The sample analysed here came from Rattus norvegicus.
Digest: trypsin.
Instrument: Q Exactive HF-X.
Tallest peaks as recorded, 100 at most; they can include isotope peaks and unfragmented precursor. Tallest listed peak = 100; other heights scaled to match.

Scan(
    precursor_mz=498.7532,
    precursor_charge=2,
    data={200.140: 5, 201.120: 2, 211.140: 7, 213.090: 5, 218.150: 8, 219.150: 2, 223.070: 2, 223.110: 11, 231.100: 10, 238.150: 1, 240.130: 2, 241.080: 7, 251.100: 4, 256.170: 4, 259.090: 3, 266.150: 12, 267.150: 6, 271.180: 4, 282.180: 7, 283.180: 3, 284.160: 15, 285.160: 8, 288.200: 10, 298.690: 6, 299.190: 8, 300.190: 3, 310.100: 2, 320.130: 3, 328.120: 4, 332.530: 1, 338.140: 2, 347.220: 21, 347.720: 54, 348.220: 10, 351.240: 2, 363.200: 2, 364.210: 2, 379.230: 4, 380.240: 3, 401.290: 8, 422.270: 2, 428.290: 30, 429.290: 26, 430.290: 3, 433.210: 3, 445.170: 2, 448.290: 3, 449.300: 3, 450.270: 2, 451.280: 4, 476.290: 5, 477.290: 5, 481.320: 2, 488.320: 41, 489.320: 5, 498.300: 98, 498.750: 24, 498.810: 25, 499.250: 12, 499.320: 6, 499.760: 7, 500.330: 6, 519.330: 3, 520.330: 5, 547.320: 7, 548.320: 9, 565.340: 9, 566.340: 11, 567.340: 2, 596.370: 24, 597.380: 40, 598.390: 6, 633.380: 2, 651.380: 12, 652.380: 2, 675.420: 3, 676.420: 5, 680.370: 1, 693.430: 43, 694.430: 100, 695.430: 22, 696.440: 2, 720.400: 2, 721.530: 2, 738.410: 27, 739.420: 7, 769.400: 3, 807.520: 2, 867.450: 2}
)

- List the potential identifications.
  * EESYSLLR | 99%

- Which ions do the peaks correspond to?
  - a2, 231.100
- b2-H2O, 241.080
- b2, 259.090
- y2-NH3, 271.180
- y2, 288.200
- b3-H2O, 328.120
- y3, 401.290
- y4, 488.320
- y4 isotope, 489.320
- p(2+), 498.750
- p(2+) isotope, 499.250
- y5-H2O, 633.380
- y5, 651.380
- y5 isotope, 652.380
- y6-H2O, 720.400
- y6, 738.410
- y6 isotope, 739.420
- y7, 867.450

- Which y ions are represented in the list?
  y2, y3, y4, y5, y6 and y7.

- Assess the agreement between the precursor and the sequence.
  Computed m/z 498.7535, giving -0.5 ppm error.

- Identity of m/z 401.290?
  m/z 401.290 is assigned as y3, that is, the last 3 residues (LLR), charge 1+.

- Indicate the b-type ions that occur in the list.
  b2.